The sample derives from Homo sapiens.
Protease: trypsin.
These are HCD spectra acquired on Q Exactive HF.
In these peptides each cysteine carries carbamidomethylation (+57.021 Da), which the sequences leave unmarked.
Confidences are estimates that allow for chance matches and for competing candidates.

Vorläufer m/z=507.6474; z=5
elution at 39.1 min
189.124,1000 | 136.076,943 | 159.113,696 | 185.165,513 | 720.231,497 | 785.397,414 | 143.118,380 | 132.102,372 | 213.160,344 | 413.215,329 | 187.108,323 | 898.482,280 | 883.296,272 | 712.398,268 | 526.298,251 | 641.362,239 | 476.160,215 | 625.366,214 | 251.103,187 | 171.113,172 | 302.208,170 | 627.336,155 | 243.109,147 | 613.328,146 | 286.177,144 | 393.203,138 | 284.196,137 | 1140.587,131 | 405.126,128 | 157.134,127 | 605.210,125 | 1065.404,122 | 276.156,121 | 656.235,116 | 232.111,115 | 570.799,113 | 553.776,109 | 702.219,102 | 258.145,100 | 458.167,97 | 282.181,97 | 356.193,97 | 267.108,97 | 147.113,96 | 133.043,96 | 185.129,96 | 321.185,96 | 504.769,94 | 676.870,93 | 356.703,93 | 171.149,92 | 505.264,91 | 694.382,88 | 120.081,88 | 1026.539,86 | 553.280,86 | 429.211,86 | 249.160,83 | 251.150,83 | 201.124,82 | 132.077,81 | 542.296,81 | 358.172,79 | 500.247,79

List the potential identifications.
M[+15.9949]PCAEDYLSVVLNQLCVLHEK
Assignment confidence: 0.99

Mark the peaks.
133.04 -> immonium C(cam), 136.08 -> immonium Y, 147.11 -> y1, 159.11 -> SV-CO internal, 185.17 -> VL-CO internal, 187.11 -> SV internal, 201.12 -> LS internal, 213.16 -> VL internal, 243.11 -> NQ internal, 251.15 -> LH internal, 258.15 -> y2-H2O, 267.11 -> HE internal, 276.16 -> y2, 286.18 -> SVV internal, 356.19 -> LNQ internal, 393.20 -> y6++, 405.13 -> b3, 413.22 -> y3, 458.17 -> PCAE internal, 476.16 -> b4, 504.77 -> y8-H2O++, 505.26 -> y8-NH3++, 526.30 -> y4, 570.80 -> y9++, 605.21 -> b5, 625.37 -> y5, 627.34 -> y10++, 656.24 -> b6-CH4SO, 676.87 -> y11++, 702.22 -> b6-H2O, 720.23 -> b6, 785.40 -> y6, 883.30 -> b7, 898.48 -> y7, 1026.54 -> y8, 1065.40 -> b9-H2O, 1140.59 -> y9

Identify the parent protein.
Albumin (ALB, P02768), residues 470 to 490.